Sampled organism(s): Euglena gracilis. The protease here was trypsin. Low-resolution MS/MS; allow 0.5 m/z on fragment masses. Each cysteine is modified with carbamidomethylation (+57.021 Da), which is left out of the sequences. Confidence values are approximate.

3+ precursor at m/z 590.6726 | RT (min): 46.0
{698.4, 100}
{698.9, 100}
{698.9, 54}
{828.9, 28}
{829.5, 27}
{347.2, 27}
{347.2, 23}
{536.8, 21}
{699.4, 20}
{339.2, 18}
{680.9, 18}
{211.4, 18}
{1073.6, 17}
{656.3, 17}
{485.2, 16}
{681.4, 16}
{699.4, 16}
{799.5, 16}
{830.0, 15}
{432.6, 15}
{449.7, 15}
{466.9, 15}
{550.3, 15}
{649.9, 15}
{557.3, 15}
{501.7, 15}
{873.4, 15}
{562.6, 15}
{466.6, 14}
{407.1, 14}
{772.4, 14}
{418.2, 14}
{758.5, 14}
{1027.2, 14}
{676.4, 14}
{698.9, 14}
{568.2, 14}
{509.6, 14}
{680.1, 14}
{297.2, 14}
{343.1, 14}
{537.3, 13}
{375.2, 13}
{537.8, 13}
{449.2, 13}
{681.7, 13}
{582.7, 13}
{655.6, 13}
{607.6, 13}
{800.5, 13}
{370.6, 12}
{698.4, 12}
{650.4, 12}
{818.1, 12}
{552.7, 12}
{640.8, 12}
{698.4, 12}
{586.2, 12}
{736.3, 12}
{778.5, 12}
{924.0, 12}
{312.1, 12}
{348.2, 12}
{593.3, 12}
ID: LGGFPLICITGQKPIR, probability 0.90
Mods: only the fixed ones
Formula: C81H136N22O20S
Precursor mass error: -3.5 ppm
Order not shown by the fragments: F4-P5, L6-R16
Explained peaks: 698.4 is y12²⁺ or y6; 829.5 is y15²⁺; 680.9 is b7-H2O or y6-H2O; 772.4 is y13²⁺; 537.3 is y9²⁺ or b10²⁺; 650.4 is y11²⁺